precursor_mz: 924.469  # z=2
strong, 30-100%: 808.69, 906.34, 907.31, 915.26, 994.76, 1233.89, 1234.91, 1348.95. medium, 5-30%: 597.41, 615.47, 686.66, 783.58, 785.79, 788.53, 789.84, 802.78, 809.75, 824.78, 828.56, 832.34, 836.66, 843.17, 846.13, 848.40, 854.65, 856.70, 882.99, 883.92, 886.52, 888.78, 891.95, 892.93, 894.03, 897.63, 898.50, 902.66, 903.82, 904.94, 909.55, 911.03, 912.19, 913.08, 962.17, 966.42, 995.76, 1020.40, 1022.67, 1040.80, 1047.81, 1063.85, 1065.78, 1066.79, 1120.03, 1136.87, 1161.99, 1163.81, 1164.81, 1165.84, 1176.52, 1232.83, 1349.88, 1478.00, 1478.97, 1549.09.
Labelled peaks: 808.69: y6; 994.76: y7 +W; 1065.78: y8 +A; 1136.87: y9 +A; 1233.89: y10 +P; 1348.95: y11 +D; 1478.00: y12 +E; 1549.09: y13 +A; 824.78: y14^2+ +V; 615.47: b6; 783.58: b8 +PA; 854.65: b9 +A; 1040.80: b10 +W; 597.41: b6-H2O; 836.66: b9-H2O; 1022.67: b10-H2O; 915.26: precursor-H2O^2+; 809.75: y6 13C; 995.76: y7 13C; 1234.91: y10 13C; 1349.88: y11 13C; 1478.97: y12 13C
Likeliest peptide: VTVAEDPAAWWQYAIK
Confidence: 0.99
Runners-up: nothing close
Chemical formula: C88H126N20O24 | Theoretical neutral mass: 1846.9254 Da | Matched intensity: 48% | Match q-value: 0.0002

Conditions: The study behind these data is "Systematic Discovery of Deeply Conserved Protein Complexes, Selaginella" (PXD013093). Organism: Selaginella moellendorffii. Sample conditions: run type: fraction series; material: green tissue; extract: native protein extract, size exclusion chromatography; fraction: SEC fraction 05. The digest was prepared with trypsin. The mass spectrometer used for acquisition was Orbitrap Fusion Lumos. Fragment m/z values are accurate only to about 0.5.